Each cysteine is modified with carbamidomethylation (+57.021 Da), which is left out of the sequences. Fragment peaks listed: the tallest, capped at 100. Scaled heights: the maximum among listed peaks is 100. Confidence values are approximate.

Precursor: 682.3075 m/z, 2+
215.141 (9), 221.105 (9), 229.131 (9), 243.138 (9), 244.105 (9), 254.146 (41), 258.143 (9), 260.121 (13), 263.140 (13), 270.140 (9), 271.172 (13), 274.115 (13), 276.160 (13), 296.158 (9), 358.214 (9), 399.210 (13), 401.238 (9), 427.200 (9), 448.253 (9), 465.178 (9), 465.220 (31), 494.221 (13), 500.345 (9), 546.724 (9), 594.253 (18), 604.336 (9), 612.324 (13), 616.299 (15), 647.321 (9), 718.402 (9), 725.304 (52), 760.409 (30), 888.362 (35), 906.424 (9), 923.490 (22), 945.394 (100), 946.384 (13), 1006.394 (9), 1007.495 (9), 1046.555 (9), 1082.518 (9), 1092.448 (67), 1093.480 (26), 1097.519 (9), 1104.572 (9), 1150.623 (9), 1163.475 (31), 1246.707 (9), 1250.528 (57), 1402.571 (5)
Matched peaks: b3-18 at 254.146 | y4 at 465.220 | y9^2 at 546.724 | y5 at 594.253 | y6 at 725.304 | y7 at 888.362 | y8 at 945.394 | y9 at 1092.448 | y10 at 1163.475 | y11 at 1250.528
Assignment: ISAFGYMECSAK
Confidence: firm
Modifications: only the fixed ones
Explained intensity: 50%
Bond coverage: 8 of 11
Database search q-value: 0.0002
Order not shown by the fragments: C9-K12

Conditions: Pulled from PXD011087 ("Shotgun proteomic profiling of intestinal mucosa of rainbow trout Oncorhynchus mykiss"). This one is from Oncorhynchus mykiss. Digestion enzyme: trypsin. These spectra were measured on TripleTOF 5600.